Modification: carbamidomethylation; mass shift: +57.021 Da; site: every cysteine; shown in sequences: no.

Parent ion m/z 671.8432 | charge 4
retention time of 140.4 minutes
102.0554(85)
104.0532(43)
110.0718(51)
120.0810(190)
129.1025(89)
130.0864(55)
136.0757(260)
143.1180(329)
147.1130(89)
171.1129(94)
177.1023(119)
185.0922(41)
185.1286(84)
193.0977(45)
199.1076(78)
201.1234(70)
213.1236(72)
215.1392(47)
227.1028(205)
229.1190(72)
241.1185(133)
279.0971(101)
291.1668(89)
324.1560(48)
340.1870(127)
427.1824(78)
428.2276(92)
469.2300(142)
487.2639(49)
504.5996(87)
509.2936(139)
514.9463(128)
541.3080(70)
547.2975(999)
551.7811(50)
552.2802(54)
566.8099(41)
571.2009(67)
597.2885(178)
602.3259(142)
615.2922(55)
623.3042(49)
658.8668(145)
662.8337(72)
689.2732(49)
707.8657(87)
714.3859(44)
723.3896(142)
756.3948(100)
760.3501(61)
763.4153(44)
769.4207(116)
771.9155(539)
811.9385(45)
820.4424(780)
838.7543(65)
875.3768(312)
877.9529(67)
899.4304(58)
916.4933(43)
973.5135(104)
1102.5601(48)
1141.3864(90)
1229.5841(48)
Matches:
1. GIPELEQYDPPELADSSGRVVREK 0.90
Matched intensity: 66% | Cleavages seen: 10 of 23 | Protein's organism: Homo sapiens | Stretches of unproven order: G1-I2, P3-Y8, S16-E23
Explained peaks: 102.06 imm(E), 129.10 y1-H2O, 130.09 y1-NH3, 136.08 imm(Y), 143.12 a2, 147.11 y1, 171.11 b2, 185.13 int LA, 199.11 int PE-CO, 227.10 int PE, 279.10 int YD, 324.16 int PPE, 340.19 int IPE, 469.23 int PELE, 509.29 y9^2+, 514.95 y14^3+, 547.30 y15^3+, 566.81 y10^2+, 597.29 int PELEQ, 602.33 y11^2+, 623.30 int PPELAD, 658.87 y12^2+, 714.39 y13-H2O^2+, 723.39 y13^2+, 760.35 int PELEQY, 771.92 y14^2+, 820.44 y15^2+, 838.75 y22^3+, 877.95 y16^2+

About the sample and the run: The sample analysed here came from Homo sapiens. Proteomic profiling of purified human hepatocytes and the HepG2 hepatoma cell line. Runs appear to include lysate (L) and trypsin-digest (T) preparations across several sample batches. The sample: method: Q Exactive, LC-MS/MS. The digesting enzyme was trypsin. Tandem mass spectra were obtained by HCD.